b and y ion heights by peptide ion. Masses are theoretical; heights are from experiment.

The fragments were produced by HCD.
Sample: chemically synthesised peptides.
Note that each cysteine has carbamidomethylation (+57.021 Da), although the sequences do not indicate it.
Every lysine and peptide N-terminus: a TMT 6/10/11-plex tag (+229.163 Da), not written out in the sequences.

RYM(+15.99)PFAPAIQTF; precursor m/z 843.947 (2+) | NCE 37
166.0863	80	y1
267.1339	43	y2
386.2713	20	b1
395.1925	6	y3
506.2678	57	b6^2+
549.3347	12	b2
554.7942	47	b7^2+
590.3127	100	b8^2+
646.8548	27	b9^2+
676.3665	12	y6
696.3701	20	b3
710.8841	16	b10^2+
940.4912	12	b5
1011.5283	41	b6
1179.6182	43	b8
1292.7023	18	b9

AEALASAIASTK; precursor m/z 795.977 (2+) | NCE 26
301.2073	29	b1
376.2757	47	y1
430.2499	57	b2
477.3234	35	y2
501.2870	61	b3
564.3555	67	y3
614.3711	92	b4
635.3926	100	y4
685.4082	90	b5
748.4766	62	y5
772.4402	44	b6
819.5137	46	y6
843.4774	56	b7
906.5458	84	y7
956.5614	80	b8
977.5829	89	y8
1027.5985	48	b9
1090.6670	34	y9
1114.6306	24	b10
1161.7041	50	y10
1215.6782	8	b11
1290.7467	28	y11

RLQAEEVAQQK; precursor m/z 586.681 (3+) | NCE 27
193.6393	1	b1^2+
250.1813	1	b2^2+
252.6708	5	y2^2+
314.2106	5	b3^2+
316.7001	15	y3^2+
349.7292	3	b4^2+
352.2186	13	y4^2+
376.2757	45	y1
401.7528	6	y5^2+
414.2505	19	b5^2+
478.7718	50	b6^2+
504.3343	60	y2
528.3060	76	b7^2+
563.8245	100	b8^2+
627.8538	73	b9^2+
632.3929	48	y3
691.8831	28	b10^2+
703.4300	27	y4
931.5410	4	y6
956.5363	5	b6
1055.6046	8	b7
1126.6418	8	b8
1254.7003	2	b9

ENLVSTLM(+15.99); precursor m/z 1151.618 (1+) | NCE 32
166.0532	3	y1
279.1373	4	y2
359.2128	16	b1
467.2170	2	y4
473.2557	40	b2
586.3398	93	b3
685.4082	100	b4
772.4402	49	b5
873.4879	42	b6
986.5720	29	b7

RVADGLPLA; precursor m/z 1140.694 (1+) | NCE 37
203.1390	2	y2
300.1918	6	y3
386.2713	20	b1
485.3397	4	b2
556.3768	11	b3
671.4038	100	b4
728.4252	11	b5
841.5093	4	b6
938.5621	1	b7
1051.6461	2	b8

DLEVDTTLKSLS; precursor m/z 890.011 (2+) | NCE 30
345.1971	50	b1
458.2812	33	b2
587.3238	50	b3
663.4238	17	y4
686.3922	33	b4
737.4319	83	b9^2+
780.9479	67	b10^2+
801.4192	67	b5
837.4899	100	b11^2+
978.6033	50	y7
1093.6302	17	y8

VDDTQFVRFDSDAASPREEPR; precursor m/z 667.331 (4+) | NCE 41
175.1190	29	y1
272.1717	100	y2
329.2386	6	b1
338.1772	1	y9^3+
392.2090	3	y6^2+
401.2143	4	y3
435.7250	1	y7^2+
444.2656	11	b2
506.7621	23	y9^2+
530.2569	5	y4
559.2925	26	b3
595.8220	3	b8^2+
607.7916	7	y11^2+
665.3051	2	y12^2+
703.3434	3	y18^3+
713.0219	2	b17^3+
726.8697	8	b10^2+
738.8393	3	y13^2+
741.6857	1	y19^3+
770.3857	2	b11^2+
788.3987	12	b5
799.0503	3	b19^3+
827.8992	27	b12^2+
863.4177	5	b13^2+
898.9363	2	b14^2+
935.4672	4	b6
942.4523	1	b15^2+
1034.5356	1	b7

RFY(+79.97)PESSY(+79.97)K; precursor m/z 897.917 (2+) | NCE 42
376.2757	54	y1
386.2713	100	b1
533.3397	32	b2
619.3054	14	y2
706.3374	13	y3
776.3694	21	b3
793.3694	24	y4
1002.4647	12	b5
1019.4648	33	y6

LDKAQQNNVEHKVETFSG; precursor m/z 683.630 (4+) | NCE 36
343.2543	10	b1
408.2732	20	b3^2+
443.7917	30	b4^2+
458.2812	20	b2
507.8210	50	b5^2+
571.8503	30	b6^2+
579.3212	20	b11^3+
628.8718	40	b7^2+
685.8932	100	b8^2+
698.4072	10	b12^3+
735.4275	20	b9^2+
774.4442	10	b14^3+
799.9487	60	b10^2+
1133.6152	10	y8

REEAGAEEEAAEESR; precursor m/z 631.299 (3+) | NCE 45
175.1190	60	y1
193.6393	15	b1^2+
258.1606	13	b2^2+
262.1510	100	y2
322.6819	39	b3^2+
358.2004	9	b4^2+
386.2713	9	b1
386.7112	35	b5^2+
391.1936	32	y3
422.2297	22	b6^2+
486.7510	42	b7^2+
515.3139	4	b2
520.2361	19	y4
551.2723	40	b8^2+
591.2733	33	y5
615.7936	40	b9^2+
651.3122	13	b10^2+
662.3104	38	y6
686.8307	3	b11^2+
715.3936	4	b4
772.4151	15	b5
791.3530	17	y7
843.4522	9	b6
859.3893	1	b14^2+
920.3956	12	y8
972.4948	11	b7
1049.4382	4	y9
1101.5374	6	b8
1120.4753	1	y10
1177.4967	2	y11
1230.5800	4	b9
1248.5338	2	y12

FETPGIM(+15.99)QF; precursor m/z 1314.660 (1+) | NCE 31
294.1448	3	y2
377.2386	17	b1
441.1802	6	y3
506.2812	63	b2
607.3289	100	b3
708.3385	47	y6
761.4031	43	b5
809.3862	8	y7
874.4872	66	b6
1021.5226	13	b7
1149.5812	9	b8

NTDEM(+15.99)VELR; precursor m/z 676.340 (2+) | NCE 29
175.1190	46	y1
288.2030	100	y2
344.2131	16	b1
445.2608	5	b2
516.3140	2	y4
560.2878	49	b3
663.3494	6	y5
689.3303	19	b4
792.3920	16	y6
836.3657	8	b5
935.4341	5	b6
1008.4666	4	y8
1064.4768	19	b7
1177.5608	6	b8

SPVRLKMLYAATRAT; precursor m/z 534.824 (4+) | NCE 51
120.0655	24	y1
191.1026	4	y2
317.2022	100	b1
335.2159	14	b4^2+
347.2037	13	y3
414.2550	7	b2
424.2738	10	b7^3+
448.2514	9	y4
461.9685	7	b8^3+
513.3234	26	b3
516.3230	14	b9^3+
519.2885	18	y5
540.0020	9	b10^3+
563.6810	5	b11^3+
590.3256	28	y6
597.3636	5	b12^3+
607.3641	3	y14^3+
635.9071	4	b7^2+
692.4492	7	b8^2+
753.3890	20	y7
773.9808	9	b9^2+
782.5086	14	b5
809.4994	7	b10^2+
866.4730	10	y8
997.5135	5	y9